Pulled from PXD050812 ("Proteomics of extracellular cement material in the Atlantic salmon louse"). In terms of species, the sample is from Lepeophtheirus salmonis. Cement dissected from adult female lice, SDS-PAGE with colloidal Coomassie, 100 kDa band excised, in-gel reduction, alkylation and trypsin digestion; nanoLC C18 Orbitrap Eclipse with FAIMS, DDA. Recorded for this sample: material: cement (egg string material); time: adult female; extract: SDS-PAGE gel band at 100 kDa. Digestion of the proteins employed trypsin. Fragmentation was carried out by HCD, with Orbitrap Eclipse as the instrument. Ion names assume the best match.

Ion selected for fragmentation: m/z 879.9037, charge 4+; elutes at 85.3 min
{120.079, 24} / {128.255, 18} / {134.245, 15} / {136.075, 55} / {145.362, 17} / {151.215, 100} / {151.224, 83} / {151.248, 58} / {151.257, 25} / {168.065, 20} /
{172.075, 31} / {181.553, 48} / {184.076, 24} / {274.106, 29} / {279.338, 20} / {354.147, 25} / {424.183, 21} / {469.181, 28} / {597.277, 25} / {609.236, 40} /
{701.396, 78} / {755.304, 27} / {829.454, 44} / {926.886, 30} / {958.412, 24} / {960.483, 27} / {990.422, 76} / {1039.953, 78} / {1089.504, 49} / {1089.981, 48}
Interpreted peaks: {"y_6": 701.396, "y_7": 829.454, "y_8": 960.483, "b_19 2+": 990.422, "b_20 2+": 1039.953, "b_21 2+": 1089.504, "b_27 3+": 958.412, "imm F": 120.079, "imm Y": 136.075}
Sequence: DGDFLTEVHHINGDGEDAGVVYSEMQGIENLR (60%)
Neutral mass: 3515.586 Da